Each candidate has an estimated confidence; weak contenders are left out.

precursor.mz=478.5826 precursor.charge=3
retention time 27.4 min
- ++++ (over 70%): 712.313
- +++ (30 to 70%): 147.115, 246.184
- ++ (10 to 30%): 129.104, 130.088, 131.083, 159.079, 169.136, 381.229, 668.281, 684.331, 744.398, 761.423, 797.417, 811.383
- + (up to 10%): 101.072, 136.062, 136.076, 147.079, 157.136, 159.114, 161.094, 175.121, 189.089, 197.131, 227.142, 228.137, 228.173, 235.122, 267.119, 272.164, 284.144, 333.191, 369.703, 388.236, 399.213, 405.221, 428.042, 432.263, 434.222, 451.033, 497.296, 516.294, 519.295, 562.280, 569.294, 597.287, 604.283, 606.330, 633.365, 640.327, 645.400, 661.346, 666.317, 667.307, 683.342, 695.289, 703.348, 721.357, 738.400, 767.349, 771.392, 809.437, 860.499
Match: KGHYNIDSSVASR (90%)
Calculated mass: 1432.7059 Da
Matched intensity: 9%
Observed mass: 1432.726 Da
Annotation: 811.38: b7-NH3+, 333.19: y3+, 606.33: y6+, 721.36: y7+, 136.08: Imm-Y, 432.26: y4+, 703.35: y7-H2O+, 519.30: y5+, 175.12: y1+
Probably mixed in: SALNGMPHK/2 at m/z 477.75, with 147.12: y1+, 159.08: b2+, 272.16: b3+, 381.23: y3+, 569.29: y5+, 683.34: y6+

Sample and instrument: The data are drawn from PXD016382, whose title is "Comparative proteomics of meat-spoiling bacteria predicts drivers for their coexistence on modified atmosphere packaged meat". Experimental condition: material: bacterial cells; medium: meat simulation medium; time: exponential growth phase. The peptides come from proteins digested with trypsin. Note that the data were acquired on Q Exactive HF-X with HCD fragmentation.